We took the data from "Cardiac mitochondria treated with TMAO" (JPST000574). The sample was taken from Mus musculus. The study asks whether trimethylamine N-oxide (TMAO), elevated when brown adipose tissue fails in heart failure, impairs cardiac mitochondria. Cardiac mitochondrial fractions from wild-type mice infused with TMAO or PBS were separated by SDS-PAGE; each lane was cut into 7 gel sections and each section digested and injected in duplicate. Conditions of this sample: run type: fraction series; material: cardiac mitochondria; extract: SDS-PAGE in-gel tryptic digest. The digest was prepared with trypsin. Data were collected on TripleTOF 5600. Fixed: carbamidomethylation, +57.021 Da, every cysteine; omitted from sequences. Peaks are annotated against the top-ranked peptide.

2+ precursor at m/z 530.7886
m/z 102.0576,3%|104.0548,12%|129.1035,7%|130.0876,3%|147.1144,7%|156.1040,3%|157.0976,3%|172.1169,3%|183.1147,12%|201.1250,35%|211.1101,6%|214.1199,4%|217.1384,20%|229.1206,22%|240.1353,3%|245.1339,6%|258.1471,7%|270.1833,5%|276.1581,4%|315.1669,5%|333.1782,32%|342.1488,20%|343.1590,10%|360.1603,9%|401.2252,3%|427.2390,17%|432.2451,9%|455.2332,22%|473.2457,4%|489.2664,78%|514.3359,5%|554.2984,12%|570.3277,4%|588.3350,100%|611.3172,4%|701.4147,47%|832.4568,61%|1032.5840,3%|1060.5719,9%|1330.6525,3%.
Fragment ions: y1+ = 147.1144, y2+ = 276.1581, y3+ = 333.1782, y4+ = 432.2451, y5+ = 489.2664, y5++ = 245.1339, y6+ = 588.3350, y7+ = 701.4147, y8+ = 832.4568, b2+ = 229.1206, b3+ = 360.1603, b4+ = 473.2457, y1-H2O+ = 129.1035, y1-NH3+ = 130.0876, y2-H2O+ = 258.1471, y3-H2O+ = 315.1669, y6-H2O+ = 570.3277, b2-H2O+ = 211.1101, b3-H2O+ = 342.1488, b4-H2O+ = 455.2332, b5-H2O+ = 554.2984, b6-H2O+ = 611.3172, a2+ = 201.1250, precursor+ = 1060.5719, int VG = 157.0976, int GVG = 214.1199, int IVG = 270.1833, int GVGE = 343.1590, int MIVG = 401.2252, imm(M) = 104.0548
Proposed peptide: EVMIVGVGEK (prob. 99%)
Mods: none
Calculated mass: 1059.5634 Da
Precursor error: -0.7 ppm
Protein match: ATP synthase F(1) complex subunit gamma, mitochondrial (Atp5f1c, Q91VR2)
Residues: 127-136
Species: Mus musculus
Neutral mass: 1059.563 Da